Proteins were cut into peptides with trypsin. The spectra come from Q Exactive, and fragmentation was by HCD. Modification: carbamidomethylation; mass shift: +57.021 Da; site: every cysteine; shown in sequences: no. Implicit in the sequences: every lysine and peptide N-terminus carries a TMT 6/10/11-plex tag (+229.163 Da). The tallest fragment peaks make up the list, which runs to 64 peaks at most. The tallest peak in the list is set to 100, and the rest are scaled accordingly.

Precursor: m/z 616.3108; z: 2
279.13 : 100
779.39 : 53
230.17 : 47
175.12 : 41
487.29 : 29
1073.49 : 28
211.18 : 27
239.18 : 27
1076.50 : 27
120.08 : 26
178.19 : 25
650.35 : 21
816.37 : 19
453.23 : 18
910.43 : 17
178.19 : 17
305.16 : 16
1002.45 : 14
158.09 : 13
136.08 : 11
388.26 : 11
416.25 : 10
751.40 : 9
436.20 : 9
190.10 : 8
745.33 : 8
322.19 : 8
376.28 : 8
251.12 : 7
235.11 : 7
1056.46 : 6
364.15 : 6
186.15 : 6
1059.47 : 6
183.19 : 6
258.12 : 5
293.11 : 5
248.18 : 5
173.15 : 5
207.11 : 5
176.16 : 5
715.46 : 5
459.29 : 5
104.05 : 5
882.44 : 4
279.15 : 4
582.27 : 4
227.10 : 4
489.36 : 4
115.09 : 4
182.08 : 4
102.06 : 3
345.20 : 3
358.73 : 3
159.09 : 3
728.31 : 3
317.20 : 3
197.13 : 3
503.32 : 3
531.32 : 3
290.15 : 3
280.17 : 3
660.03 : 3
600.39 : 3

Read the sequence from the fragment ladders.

At charge 2+, a precursor m/z of 616.3108 gives a neutral mass of 1230.607 Da.

y ladder (C-terminus first), start = water + proton (19.018):
y1 175.12: +156.10 = R
y2 322.19: +147.07 = F
y3 453.23: +131.04 = M
y4 582.27: +129.04 = E
y5 745.33: +163.06 = Y
y6 816.37: +71.04 = A
From the final y ion to the full peptide (MH+): 415.24 = W with the terminal +229.16

b series, N-terminal residue first, counted from a proton (1.007):
b1 416.25: +415.24 = W with the terminal +229.16
b2 487.29: +71.04 = A
b3 650.35: +163.06 = Y
b4 779.39: +129.04 = E
b5 910.43: +131.04 = M
From the last b ion to the whole peptide (MH+, less water): 303.17 = possibly F + R

The matched sequence, WAYEMFR, has a theoretical mass of 1230.606 Da.

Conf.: 0.99
Peaks accounted for: 102.06 = Imm-E | 104.05 = Imm-M | 120.08 = Imm-F | 136.08 = Imm-Y | 158.09 = y1-NH3 | 159.09 = Imm-W | 175.12 = y1 | 207.11 = int(AY-CO) | 230.17 = whole tag | 235.11 = int(AY) | 293.11 = int(YE) | 305.16 = y2-NH3 | 322.19 = y2 | 364.15 = int(AYE) | 388.26 = a1 | 416.25 = b1 | 436.20 = y3-NH3 | 453.23 = y3 | 459.29 = a2 | 487.29 = b2 | 582.27 = y4 | 650.35 = b3 | 728.31 = y5-NH3 | 745.33 = y5 | 751.40 = a4 | 779.39 = b4 | 816.37 = y6 | 882.44 = a5 | 910.43 = b5